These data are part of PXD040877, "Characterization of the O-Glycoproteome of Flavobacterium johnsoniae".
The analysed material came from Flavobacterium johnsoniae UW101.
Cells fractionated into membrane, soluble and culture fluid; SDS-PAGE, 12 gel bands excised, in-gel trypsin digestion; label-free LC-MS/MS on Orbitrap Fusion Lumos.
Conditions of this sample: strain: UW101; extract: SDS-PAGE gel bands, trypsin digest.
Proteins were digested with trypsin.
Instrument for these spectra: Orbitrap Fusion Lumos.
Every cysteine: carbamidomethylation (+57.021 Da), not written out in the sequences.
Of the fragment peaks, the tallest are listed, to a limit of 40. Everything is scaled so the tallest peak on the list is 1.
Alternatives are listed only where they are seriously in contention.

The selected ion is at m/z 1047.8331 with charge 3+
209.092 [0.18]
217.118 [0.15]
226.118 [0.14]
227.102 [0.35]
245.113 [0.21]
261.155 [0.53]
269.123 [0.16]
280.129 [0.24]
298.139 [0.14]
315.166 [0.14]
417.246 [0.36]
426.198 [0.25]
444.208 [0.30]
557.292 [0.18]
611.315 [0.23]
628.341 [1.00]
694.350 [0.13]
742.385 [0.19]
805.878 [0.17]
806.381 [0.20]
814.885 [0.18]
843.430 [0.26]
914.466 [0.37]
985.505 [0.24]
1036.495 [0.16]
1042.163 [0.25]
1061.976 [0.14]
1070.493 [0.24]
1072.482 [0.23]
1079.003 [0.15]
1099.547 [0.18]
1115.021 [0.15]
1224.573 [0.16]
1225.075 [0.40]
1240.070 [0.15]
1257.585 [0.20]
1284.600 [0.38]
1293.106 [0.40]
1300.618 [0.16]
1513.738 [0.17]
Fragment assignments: {"217.118": "a2", "227.102": "b2-H2O", "245.113": "b2", "261.155": "y2", "269.123": "int PNG", "298.139": "b3-H2O", "417.246": "y4", "426.198": "b4-H2O", "444.208": "b4", "557.292": "b5", "611.315": "y6-NH3", "628.341": "y6", "694.350": "b6", "742.385": "y7", "805.878": "b14-H2O^2+", "806.381": "b14-H2O^2+ 13C", "814.885": "b14^2+", "843.430": "y8", "914.466": "y9", "985.505": "y10", "1042.163": "parent-NH3^3+", "1070.493": "b19-NH3^2+", "1079.003": "b19^2+", "1099.547": "y11", "1224.573": "y23^2+", "1225.075": "y23^2+ 13C", "1257.585": "b23^2+", "1284.600": "y24-NH3^2+", "1293.106": "y24^2+", "1300.618": "y13", "1513.738": "b13"}
Ranking:
  [Acetyl]-TTAQIHTNYRDGLDVNSNNAATNPNGVNK - probable, 85%
Mods: acetylation on the N-terminus; Error: -3.1 ppm; Bond coverage: 15 of 28; Protein match: Outer membrane protein beta-barrel domain-containing protein (Fjoh_1311, A5FKD0); Protein positions: 254-282